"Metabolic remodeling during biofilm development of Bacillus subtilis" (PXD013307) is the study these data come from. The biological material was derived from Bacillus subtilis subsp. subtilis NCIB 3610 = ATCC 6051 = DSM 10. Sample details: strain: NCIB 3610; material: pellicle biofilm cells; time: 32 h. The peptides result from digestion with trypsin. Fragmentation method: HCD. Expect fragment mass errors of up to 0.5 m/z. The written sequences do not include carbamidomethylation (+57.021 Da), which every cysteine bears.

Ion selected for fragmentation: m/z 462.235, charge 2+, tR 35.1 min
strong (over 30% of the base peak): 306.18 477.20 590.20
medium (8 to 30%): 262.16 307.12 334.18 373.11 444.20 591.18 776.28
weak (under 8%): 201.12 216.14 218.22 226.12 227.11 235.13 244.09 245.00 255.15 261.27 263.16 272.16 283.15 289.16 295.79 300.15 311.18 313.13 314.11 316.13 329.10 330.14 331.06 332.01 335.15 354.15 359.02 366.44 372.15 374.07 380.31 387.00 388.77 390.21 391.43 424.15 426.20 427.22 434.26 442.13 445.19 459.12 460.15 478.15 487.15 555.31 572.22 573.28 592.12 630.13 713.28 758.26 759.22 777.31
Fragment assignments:
y2+: 262.16
y3+: 390.21
y4+: 477.20
y5+: 590.20
y6+: 776.28
b2+: 334.18
b6+: 777.31
y2-H2O+: 244.09
y3-H2O+: 372.15
y3-NH3+: 373.11
y4-NH3+: 460.15
y5-H2O+: 572.22
a2+: 306.18
y3-NH3+ iso1: 374.07
y4+ iso1: 478.15
y5+ iso1: 591.18
Likeliest peptide: FWLSQDK
Estimated probability: 99%
Runners-up: none close
Mods: none | Monoisotopic mass: 922.4549 Da | Explained intensity: 75% | Cleavages seen: 6 of 6 | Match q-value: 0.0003 | Protein: S-ribosylhomocysteine lyase (luxS, O34667) | Protein positions: 143-149 | Taxon: Bacillus subtilis | Neutral mass: 922.455 Da | Residues the ladder does not order: none